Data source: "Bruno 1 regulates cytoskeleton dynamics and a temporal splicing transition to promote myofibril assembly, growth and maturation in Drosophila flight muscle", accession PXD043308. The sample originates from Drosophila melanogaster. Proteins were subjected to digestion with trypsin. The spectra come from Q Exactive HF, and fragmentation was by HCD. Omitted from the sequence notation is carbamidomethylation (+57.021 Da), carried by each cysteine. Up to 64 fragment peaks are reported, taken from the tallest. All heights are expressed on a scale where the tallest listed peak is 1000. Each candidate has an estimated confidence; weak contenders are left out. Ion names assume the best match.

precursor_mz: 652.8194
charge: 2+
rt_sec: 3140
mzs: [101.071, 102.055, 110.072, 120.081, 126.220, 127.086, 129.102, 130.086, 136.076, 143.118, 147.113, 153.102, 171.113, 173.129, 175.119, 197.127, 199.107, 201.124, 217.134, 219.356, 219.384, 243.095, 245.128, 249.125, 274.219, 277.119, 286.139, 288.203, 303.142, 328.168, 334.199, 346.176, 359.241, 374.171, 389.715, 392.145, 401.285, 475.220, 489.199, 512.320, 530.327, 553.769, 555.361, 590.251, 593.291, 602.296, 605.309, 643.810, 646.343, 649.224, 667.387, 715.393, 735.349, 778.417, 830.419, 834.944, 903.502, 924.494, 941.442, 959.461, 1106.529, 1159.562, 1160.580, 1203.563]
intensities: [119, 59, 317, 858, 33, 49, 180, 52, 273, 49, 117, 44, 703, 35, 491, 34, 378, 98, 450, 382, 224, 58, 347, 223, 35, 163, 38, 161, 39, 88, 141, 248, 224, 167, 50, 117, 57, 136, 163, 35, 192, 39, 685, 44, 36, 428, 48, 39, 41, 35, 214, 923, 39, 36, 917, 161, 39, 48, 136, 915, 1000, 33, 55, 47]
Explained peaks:
imm. E 102.055
imm. F 120.081
a2 171.113
y1 175.119
internal PV 197.127
b2 199.107
internal PF-CO 217.134
internal PF 245.128
internal FE-CO 249.125
internal FE 277.119
y2 288.203
b3-H2O 328.168
b3 346.176
y3 359.241
internal PFE 374.171
internal FED 392.145
b4 475.220
internal PFED 489.199
y9^2+ 553.769
y5 555.361
b5 590.251
y10-H2O^2+ 593.291
y10^2+ 602.296
p-H2O^2+ 643.810
internal PFEDC 649.224
y6 715.393
y7 830.419
y8-H2O 941.442
y8 959.461
y9 1106.529
What it could be:
1. TPFEDCPVALR - 99%
Modifications: only the fixed ones
Chemical formula: C57H89N15O18S
Precursor mass error: +0.9 ppm
Matched intensity: 75%
Backbone bonds with an ion: 9 of 10
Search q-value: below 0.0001
Protein match: Glutathione S transferase T1 (GstT1, Q7K0B6)
Residues: 28-38
Measured neutral mass: 1303.624 Da
Looks chimeric with: DGIYRPLSQEQHELLR, charge 3, m/z 652.01; its peaks: b3 286.139, y3 401.285, y4 530.327, y5 667.387, y7 924.494